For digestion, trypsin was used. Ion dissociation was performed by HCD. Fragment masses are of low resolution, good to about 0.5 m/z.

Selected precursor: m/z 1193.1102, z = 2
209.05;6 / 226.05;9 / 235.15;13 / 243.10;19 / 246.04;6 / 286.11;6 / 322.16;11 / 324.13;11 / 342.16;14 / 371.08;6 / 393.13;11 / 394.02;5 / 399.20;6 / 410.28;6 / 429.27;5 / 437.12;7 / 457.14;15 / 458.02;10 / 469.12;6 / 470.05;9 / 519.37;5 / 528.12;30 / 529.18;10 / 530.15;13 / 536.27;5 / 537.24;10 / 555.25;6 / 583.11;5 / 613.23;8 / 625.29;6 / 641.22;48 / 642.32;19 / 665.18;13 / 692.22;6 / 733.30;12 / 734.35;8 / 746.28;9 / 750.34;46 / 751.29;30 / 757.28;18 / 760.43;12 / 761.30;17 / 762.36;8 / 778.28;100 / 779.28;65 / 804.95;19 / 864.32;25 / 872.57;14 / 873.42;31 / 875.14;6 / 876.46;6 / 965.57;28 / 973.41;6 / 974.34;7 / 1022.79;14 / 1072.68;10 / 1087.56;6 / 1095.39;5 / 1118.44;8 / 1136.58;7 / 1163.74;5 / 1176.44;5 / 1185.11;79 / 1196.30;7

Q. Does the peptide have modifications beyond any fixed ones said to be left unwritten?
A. No reportable modification.

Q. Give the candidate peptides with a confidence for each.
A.
- NKVDAIHPGYGFLSENIHFAR (0.99)

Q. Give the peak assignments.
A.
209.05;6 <unassigned> / 226.05;9 <b2-NH3> / 235.15;13 <unassigned> / 243.10;19 <b2> / 246.04;6 <y2> / 286.11;6 <unassigned> / 322.16;11 <unassigned> / 324.13;11 <b3-H2O> / 342.16;14 <b3> / 371.08;6 <unassigned> / 393.13;11 <y3> / 394.02;5 <unassigned> / 399.20;6 <unassigned> / 410.28;6 <unassigned> / 429.27;5 <a4> / 437.12;7 <unassigned> / 457.14;15 <b4> / 458.02;10 <unassigned> / 469.12;6 <unassigned> / 470.05;9 <unassigned> / 519.37;5 <unassigned> / 528.12;30 <b5> / 529.18;10 <b5 isotope> / 530.15;13 <y4> / 536.27;5 <unassigned> / 537.24;10 <unassigned> / 555.25;6 <unassigned> / 583.11;5 <unassigned> / 613.23;8 <a6> / 625.29;6 <y5-H2O> / 641.22;48 <b6> / 642.32;19 <b6 isotope> / 665.18;13 <unassigned> / 692.22;6 <unassigned> / 733.30;12 <unassigned> / 734.35;8 <unassigned> / 746.28;9 <unassigned> / 750.34;46 <a7 or b14++> / 751.29;30 <unassigned> / 757.28;18 <y6> / 760.43;12 <b7-H2O> / 761.30;17 <b7-NH3> / 762.36;8 <b7-NH3 isotope> / 778.28;100 <b7> / 779.28;65 <b7 isotope> / 804.95;19 <unassigned> / 864.32;25 <unassigned> / 872.57;14 <unassigned> / 873.42;31 <y15++> / 875.14;6 <unassigned> / 876.46;6 <unassigned> / 965.57;28 <unassigned> / 973.41;6 <y8> / 974.34;7 <unassigned> / 1022.79;14 <unassigned> / 1072.68;10 <unassigned> / 1087.56;6 <unassigned> / 1095.39;5 <b10> / 1118.44;8 <unassigned> / 1136.58;7 <unassigned> / 1163.74;5 <unassigned> / 1176.44;5 <unassigned> / 1185.11;79 <unassigned> / 1196.30;7 <unassigned>